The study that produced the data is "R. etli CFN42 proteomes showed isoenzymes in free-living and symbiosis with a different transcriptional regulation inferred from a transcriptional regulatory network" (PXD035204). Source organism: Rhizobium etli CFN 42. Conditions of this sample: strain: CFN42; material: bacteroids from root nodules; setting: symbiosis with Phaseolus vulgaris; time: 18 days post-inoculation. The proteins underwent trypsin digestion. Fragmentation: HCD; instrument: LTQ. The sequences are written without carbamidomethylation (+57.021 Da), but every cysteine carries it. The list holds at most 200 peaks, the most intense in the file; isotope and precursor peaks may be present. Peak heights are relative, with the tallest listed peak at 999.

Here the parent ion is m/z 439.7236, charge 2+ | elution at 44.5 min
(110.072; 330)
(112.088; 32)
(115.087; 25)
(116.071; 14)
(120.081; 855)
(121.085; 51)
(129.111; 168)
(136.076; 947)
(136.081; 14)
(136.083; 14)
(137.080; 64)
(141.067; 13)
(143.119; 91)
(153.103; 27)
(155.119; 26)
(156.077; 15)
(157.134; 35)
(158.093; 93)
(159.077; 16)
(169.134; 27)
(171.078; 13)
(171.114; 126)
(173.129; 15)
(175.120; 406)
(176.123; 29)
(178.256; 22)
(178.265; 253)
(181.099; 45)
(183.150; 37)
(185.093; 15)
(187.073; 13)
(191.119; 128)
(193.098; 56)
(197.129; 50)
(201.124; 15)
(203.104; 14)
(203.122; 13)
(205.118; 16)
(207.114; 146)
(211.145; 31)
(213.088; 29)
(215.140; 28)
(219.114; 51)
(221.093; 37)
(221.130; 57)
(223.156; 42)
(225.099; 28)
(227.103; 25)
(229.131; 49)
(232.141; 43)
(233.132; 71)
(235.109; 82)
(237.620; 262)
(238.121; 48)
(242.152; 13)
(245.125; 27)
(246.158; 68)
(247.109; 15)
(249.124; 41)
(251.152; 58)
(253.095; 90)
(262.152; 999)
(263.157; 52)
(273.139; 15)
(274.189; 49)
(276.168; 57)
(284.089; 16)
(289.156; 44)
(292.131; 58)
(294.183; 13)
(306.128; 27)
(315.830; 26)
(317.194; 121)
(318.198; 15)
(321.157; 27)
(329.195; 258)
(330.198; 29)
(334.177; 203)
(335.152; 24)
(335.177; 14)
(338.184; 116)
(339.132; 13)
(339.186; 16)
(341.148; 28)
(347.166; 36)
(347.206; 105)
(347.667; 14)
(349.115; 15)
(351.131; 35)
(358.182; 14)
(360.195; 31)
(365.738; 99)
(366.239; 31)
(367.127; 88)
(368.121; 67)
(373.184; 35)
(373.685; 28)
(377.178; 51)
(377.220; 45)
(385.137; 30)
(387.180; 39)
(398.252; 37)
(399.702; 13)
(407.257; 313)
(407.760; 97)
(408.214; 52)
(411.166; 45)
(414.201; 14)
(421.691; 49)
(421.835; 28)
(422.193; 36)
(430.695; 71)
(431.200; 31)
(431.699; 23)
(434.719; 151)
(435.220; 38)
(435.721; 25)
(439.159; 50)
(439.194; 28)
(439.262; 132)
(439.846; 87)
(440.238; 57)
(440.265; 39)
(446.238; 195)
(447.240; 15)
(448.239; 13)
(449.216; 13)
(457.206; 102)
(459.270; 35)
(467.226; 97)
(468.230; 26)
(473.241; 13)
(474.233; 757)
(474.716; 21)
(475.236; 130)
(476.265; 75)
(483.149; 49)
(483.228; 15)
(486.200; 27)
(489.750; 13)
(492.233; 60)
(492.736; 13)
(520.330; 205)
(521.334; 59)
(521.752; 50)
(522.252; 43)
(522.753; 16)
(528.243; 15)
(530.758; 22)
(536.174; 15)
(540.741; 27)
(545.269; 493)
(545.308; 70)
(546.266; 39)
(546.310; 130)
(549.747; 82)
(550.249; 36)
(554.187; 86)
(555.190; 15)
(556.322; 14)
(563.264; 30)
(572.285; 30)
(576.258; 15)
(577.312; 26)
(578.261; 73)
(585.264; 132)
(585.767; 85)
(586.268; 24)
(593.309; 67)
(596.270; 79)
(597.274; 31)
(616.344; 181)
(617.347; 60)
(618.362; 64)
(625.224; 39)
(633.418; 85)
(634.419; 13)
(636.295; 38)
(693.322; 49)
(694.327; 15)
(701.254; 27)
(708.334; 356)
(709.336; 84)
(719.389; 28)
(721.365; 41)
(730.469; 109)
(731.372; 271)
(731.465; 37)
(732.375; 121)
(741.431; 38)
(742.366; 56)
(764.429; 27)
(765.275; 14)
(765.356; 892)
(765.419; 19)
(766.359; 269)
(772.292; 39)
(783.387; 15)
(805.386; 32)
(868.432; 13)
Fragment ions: R-NH3 immonium = 112.09, Y immonium = 136.08, Y immonium isotope = 137.08, a2 = 143.12, b2-H2O = 153.10, y1-NH3 = 158.09, b2 = 171.11, y1 = 175.12, y1 isotope = 176.12, PD-CO internal = 185.09, GY-CO internal = 193.10, YA-CO internal = 207.11, PD internal = 213.09, GY internal = 221.09, YA internal = 235.11, y4++ = 237.62, y4++ isotope = 238.12, y2-NH3 = 245.13, y2 = 262.15, y2 isotope = 263.16, y5++ = 273.14, GYA internal = 292.13, b3 = 334.18, b3 isotope = 335.18, y3 = 377.18, y4-NH3 = 457.21, y4 = 474.23, y4 isotope = 475.24, y5-NH3 = 528.24, y5 = 545.27, y6 = 708.33, y6 isotope = 709.34, y7 = 765.36, y7 isotope = 766.36
Proposed sequence: LGYAPDSR
Reliability: confident, 99%
Mods: none
Calculated monoisotopic mass: 877.4294 Da
Precursor error: +3.7 ppm
Matched intensity: 42%
Backbone bonds with an ion: 7 of 7
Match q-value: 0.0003
Protein match: DNA primase (dnaG, Q2K615)
Protein positions: 159-166
Probably co-isolated: FADDHDAVEAAR (3+, m/z 439.54): b2 = 219.11, y2 = 246.16, y3 = 317.19, y4 = 446.24, y5 = 545.31, y6 = 616.34, b6 = 701.25, y7 = 731.37, b7 = 772.29, y8 = 868.43